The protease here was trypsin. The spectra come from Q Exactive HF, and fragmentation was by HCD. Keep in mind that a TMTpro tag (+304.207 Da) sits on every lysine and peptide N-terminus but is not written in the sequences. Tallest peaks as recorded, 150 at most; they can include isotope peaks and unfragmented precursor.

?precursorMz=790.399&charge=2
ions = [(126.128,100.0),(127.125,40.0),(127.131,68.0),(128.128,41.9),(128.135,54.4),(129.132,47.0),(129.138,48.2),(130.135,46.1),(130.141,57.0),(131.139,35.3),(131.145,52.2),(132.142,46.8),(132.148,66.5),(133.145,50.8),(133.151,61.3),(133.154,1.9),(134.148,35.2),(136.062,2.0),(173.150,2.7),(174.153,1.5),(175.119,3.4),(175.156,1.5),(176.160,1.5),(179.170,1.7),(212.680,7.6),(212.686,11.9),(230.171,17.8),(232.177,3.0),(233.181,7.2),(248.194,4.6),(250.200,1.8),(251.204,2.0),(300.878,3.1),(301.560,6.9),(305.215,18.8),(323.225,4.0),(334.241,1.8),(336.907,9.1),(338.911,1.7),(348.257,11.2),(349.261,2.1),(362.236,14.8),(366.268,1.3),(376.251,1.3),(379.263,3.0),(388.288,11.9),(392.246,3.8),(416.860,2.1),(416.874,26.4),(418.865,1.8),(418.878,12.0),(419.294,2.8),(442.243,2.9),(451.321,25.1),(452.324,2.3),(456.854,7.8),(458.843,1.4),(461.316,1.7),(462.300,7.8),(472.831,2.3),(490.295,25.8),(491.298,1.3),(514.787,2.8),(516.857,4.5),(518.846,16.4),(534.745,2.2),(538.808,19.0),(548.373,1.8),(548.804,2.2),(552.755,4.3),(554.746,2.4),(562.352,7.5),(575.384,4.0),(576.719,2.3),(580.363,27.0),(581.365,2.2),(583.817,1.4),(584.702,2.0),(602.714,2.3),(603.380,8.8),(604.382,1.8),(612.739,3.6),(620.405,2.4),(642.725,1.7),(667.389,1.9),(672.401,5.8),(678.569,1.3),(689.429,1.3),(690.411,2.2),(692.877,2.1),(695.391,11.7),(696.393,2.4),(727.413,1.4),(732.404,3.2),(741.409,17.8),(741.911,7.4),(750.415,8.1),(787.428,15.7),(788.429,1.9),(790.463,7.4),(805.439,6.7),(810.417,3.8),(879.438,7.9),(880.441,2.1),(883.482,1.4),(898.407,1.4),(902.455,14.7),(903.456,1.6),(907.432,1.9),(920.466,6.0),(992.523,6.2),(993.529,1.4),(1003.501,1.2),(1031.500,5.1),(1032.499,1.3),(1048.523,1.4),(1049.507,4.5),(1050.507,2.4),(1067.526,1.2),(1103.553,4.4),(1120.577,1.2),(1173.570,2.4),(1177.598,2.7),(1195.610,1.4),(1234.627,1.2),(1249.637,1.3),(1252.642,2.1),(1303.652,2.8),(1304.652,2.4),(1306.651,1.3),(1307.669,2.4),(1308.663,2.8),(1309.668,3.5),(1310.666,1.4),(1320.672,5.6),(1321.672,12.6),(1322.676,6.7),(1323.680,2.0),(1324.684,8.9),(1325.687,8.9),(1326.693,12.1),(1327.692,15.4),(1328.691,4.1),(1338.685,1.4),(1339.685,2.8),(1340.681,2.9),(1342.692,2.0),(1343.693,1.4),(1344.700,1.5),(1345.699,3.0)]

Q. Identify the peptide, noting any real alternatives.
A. {"GQLS[Phospho]DDEK": "99%"}

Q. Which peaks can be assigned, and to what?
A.
126.13	reporter ion
127.13	reporter ion
127.13	reporter ion
128.13	reporter ion
128.14	reporter ion
129.13	reporter ion
129.14	reporter ion
130.14	reporter ion
130.14	reporter ion
131.14	reporter ion
131.15	reporter ion
132.14	reporter ion
132.15	reporter ion
133.15	reporter ion
133.15	reporter ion
133.15	reporter ion
134.15	reporter ion
305.22	intact tag
334.24	a1
362.24	b1
451.32	y1
452.32	y1 iso1
462.30	a2
490.30	b2
491.30	b2 iso1
562.35	y2-18
575.38	a3
580.36	y2
581.37	y2 iso1
603.38	b3
604.38	b3 iso1
672.40	b4-98
695.39	y3
696.39	y3 iso1
741.41	parent-98^2+
741.91	parent-98^2+ iso1
787.43	b5-98
788.43	b5-98 iso1
810.42	y4
879.44	y5-98
880.44	y5-98 iso1
902.46	b6-98
903.46	b6-98 iso1
992.52	y6-98
993.53	y6-98 iso1
1031.50	b7-98
1032.50	b7-98 iso1
1120.58	y7-98

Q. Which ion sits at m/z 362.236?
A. The identity of the m/z 362.236 peak is b1: the first residue (G), charge 1+.

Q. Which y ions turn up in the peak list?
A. y1, y2, y3 and y4.